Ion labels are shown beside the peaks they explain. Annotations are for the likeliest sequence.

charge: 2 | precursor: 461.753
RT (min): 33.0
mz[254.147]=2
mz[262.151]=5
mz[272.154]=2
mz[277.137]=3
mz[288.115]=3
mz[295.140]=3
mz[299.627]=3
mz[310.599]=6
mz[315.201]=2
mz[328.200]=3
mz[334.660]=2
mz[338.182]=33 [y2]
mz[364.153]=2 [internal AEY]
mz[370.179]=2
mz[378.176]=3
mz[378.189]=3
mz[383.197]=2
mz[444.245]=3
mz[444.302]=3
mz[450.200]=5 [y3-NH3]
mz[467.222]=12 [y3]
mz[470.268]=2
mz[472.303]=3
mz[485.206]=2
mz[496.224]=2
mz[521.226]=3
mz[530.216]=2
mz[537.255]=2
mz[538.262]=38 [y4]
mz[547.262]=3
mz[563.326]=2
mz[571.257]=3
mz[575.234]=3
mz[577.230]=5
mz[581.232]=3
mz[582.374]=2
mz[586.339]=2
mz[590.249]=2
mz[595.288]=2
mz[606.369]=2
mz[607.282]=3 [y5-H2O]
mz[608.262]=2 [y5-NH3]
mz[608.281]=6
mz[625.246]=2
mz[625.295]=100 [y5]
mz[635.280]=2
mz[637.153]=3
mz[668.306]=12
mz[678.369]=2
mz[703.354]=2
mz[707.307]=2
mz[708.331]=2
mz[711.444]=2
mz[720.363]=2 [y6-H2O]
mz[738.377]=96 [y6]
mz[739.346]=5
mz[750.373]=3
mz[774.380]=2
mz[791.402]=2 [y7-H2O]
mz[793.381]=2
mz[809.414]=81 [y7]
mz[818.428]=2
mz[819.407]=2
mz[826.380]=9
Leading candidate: IALSAEYR [0.99]
Formula: C41H67N11O13; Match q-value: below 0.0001; Protein's organism: Flavobacterium johnsoniae; Stretches of unproven order: Y7-R8

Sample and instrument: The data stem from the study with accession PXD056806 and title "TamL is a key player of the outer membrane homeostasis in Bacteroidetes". The origin of the sample is Flavobacterium johnsoniae. Sample conditions: medium: CYE medium. enzyme=trypsin. Instrument used: timsTOF Pro.